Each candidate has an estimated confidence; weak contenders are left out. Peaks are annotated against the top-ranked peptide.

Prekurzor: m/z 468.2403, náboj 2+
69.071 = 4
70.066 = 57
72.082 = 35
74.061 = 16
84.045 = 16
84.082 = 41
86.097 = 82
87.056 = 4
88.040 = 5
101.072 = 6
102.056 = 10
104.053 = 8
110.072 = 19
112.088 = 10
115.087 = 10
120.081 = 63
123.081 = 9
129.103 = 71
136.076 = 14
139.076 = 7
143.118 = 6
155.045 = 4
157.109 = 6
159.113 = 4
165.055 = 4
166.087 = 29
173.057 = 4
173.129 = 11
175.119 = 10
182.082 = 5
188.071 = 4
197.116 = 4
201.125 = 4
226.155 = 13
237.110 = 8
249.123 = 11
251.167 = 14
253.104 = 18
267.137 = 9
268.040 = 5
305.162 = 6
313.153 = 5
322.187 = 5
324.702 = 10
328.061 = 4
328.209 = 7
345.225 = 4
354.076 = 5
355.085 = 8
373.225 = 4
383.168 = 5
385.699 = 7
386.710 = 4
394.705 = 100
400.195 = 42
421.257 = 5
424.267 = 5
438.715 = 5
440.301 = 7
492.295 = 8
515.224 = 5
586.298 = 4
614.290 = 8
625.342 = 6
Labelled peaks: y1 at 166.087, y2 at 322.187, y3 at 421.257, y4 at 492.295, y5++ at 324.702, b2 at 173.057, b5 at 515.224, b6 at 614.290, b7++ at 385.699, y2-NH3 at 305.162, b2-H2O at 155.045, a1 at 88.040, a6 at 586.298, GDRA internal at 400.195, V immonium at 72.082, R-NH3 immonium at 112.088, F immonium at 120.081
Likeliest peptide: (fo)-SGDRAVRF
Chance of being right: 70%
Lower-ranked matches: none close

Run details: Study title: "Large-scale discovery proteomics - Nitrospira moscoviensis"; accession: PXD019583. Sample origin: Nitrospira moscoviensis. The peptides result from digestion with chymotrypsin. The measurements were made on Q Exactive.